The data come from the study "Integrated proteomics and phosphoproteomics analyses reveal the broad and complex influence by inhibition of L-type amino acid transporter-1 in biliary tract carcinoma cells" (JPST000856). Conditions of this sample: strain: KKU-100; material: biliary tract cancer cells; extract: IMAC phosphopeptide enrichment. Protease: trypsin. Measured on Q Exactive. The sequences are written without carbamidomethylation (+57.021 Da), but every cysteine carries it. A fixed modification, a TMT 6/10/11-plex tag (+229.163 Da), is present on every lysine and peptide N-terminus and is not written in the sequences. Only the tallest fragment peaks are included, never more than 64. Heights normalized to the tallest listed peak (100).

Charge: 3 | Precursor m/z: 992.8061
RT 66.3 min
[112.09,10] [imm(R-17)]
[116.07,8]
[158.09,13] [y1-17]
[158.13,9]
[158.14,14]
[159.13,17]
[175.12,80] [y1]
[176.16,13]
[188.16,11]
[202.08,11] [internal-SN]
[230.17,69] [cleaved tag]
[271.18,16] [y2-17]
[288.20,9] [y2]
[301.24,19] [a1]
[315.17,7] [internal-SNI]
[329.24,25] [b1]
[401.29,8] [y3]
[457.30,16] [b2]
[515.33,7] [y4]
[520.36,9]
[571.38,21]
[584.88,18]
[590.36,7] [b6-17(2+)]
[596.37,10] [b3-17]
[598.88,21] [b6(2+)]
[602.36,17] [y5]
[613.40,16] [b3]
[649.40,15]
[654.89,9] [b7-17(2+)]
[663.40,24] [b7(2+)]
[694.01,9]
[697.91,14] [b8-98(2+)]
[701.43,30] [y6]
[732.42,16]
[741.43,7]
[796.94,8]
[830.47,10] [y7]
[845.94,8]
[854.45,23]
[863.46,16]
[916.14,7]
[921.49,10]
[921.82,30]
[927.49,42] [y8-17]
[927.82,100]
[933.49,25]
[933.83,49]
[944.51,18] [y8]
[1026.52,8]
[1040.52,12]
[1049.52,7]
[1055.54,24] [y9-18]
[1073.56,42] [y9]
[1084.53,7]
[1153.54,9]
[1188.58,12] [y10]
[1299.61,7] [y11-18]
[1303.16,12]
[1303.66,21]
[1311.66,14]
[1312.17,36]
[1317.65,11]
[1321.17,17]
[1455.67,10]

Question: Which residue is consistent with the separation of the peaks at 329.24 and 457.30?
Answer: Gap of 128.06 observed, consistent with residue mass 128.06 for glutamine (Q).

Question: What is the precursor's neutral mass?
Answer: M = (m/z − 1.00728) × 3 = 2975.396 Da.

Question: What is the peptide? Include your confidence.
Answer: VQRPKEES(ph)S(ph)EDENEVSNILR
Match confidence: 0.99

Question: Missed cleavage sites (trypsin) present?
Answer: The enzyme failed to cut after K5, giving a count of 1.

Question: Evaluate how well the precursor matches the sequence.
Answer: Computed m/z 992.8088, giving -2.7 ppm error.

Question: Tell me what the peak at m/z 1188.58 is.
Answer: m/z 1188.58 corresponds to y10, i.e. the last 10 residues (DENEVSNILR), charge 1+.